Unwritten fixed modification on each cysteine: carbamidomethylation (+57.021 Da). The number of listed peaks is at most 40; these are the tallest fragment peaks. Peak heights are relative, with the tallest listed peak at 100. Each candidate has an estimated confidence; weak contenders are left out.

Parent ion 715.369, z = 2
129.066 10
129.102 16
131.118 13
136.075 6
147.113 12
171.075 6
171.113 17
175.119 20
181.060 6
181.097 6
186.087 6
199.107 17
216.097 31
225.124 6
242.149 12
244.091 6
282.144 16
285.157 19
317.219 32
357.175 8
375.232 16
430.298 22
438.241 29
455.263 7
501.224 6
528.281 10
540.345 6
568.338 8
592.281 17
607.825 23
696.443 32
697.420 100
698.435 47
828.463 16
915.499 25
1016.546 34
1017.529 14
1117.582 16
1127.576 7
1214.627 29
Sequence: TNPTTSNPE(me)VSIR (confidence 85%)
Modifications: methylation on E9
Elemental formula: C59H100N18O23
Bonds covered: 7 of 12
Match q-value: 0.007
Protein: ATP synthase subunit beta, chloroplastic (atpB, P19366)
Residues: 3-15
Species: Arabidopsis thaliana
Order not shown by the fragments: T1-N2, N7-V10, S11-I12
Matched peaks:
m/z 175.12: y1
m/z 375.23: y3
m/z 828.46: y7
m/z 915.50: y8
m/z 1016.55: y9
m/z 1117.58: y10
m/z 1214.63: y11
m/z 607.83: y11++
m/z 216.10: b2
m/z 285.16: a3

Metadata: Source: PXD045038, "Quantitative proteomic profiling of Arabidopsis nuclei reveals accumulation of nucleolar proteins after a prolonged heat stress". Biological source: Arabidopsis thaliana. Sample details: strain: Col-0; material: seedling nuclei; time: 15-day-old seedlings; medium: MS medium with 1% sucrose; extract: nuclear protein extract. The proteins were cleaved with trypsin. Measurements were performed with Q Exactive Plus as the instrument.